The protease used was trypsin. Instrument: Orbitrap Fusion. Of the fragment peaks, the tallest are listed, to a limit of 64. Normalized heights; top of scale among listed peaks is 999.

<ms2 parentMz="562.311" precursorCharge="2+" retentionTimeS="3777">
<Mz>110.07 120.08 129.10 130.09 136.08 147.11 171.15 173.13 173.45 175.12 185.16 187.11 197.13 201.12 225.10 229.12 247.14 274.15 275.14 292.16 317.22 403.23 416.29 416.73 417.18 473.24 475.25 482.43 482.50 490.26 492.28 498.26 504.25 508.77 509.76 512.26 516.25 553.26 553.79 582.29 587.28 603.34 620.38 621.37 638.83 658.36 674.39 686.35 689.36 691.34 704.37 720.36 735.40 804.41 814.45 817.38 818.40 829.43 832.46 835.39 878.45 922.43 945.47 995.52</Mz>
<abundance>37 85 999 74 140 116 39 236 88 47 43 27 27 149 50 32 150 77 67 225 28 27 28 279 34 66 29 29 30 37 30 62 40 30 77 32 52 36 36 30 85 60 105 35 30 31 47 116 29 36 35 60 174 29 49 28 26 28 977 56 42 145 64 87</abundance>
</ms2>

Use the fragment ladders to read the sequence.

Precursor (2+) at m/z 562.311: neutral mass 1122.607 Da.

The y series goes from the C-terminus, and its starting value is water plus a proton (19.018):
y1 147.11: +128.09 = K
y3 317.22: +170.11 = a gap consistent with A + V, or G + L/I
y4 416.29: +99.07 = V
y6 620.38: +204.09 = a gap consistent with F + G
y7 735.40: +115.02 = a mass that would fit D
y8 832.46: +97.06 = P
y9 995.52: +163.06 = Y
The gap from the last y ion to the whole peptide (MH+) is 128.09, which corresponds to K

b series | from N-terminus | start H+ (1.007):
b2 292.16: +291.15 = a gap consistent with K + Y
b4 504.25: +212.09 = a gap consistent with D + P
b? 878.45: +374.20 = a gap that this step does not resolve
Interval from the last b ion to the full peptide (MH+ less H2O): 227.15 = a gap consistent with A + R, or K + V

Across the two ladders, b 878.45 to the complement of y 317.22: 71.05 = A
Across the two ladders, b 878.45 to the complement of y 147.11: 99.06 = V

These steps get as far as KYP[115.02][204.09]VAVK, leaving the gaps open.

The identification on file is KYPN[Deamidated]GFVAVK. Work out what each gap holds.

- N[Deamidated]: calculated 115.027, observed 115.02
- GF: calculated 204.090, observed 204.09
The whole peptide comes to 1122.607 Da, against 1122.607 measured.

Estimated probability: 0.99
Explained peaks:
ion	m/z
y1+	147.11
y3+	317.22
y4+	416.29
y6+	620.38
y7+	735.40
y8+	832.46
y8++	416.73
y9+	995.52
y9++	498.26
b2+	292.16
b4+	504.25
b8+	878.45
y1-H2O+	129.10
y1-NH3+	130.09
y6-NH3+	603.34
b2-H2O+	274.15
b2-NH3+	275.14
int FV	247.14
int PN[Deamidated]GF	417.18
int PN[Deamidated]GFV	516.25
int PN[Deamidated]GFVA	587.28
F immonium	120.08
Y immonium	136.08